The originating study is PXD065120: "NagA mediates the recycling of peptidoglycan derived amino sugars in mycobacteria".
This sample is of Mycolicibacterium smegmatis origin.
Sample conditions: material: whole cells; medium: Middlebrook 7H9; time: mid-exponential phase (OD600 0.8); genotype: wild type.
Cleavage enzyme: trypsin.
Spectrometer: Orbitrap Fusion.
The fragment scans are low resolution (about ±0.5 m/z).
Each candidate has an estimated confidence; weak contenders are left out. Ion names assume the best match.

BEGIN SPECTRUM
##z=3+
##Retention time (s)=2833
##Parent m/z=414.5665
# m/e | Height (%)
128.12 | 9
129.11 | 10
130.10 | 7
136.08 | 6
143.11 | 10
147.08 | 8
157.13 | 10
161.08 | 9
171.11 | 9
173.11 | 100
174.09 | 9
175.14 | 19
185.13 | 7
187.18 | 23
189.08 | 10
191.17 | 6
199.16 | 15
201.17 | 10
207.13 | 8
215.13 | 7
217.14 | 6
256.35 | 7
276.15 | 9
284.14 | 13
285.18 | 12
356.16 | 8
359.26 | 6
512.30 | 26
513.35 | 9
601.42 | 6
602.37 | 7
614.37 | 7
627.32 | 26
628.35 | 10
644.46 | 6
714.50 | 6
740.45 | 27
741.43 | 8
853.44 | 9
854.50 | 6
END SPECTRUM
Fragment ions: 175.14 y1 +R; 276.15 y2 +T; 207.13 y3++ +H; 512.30 y4 +V; 627.32 y5 +D; 740.45 y6 +L; 853.44 y7 +L; 201.17 b2 +SI; 157.13 y1-H2O; 173.11 a2; 513.35 y4 isotope; 628.35 y5 isotope; 741.43 y6 isotope; 854.50 y7 isotope
Ranking:
1. SISTLLDVHTR, confident, 99%
Formula: C53H92N16O18; Error: +0.1 ppm; Intensity explained: 55%; From protein: Major membrane protein I (MMP-I) (MSMEI_4424, I7FQA7); Taxon: Mycolicibacterium smegmatis; Measured neutral mass: 1240.678 Da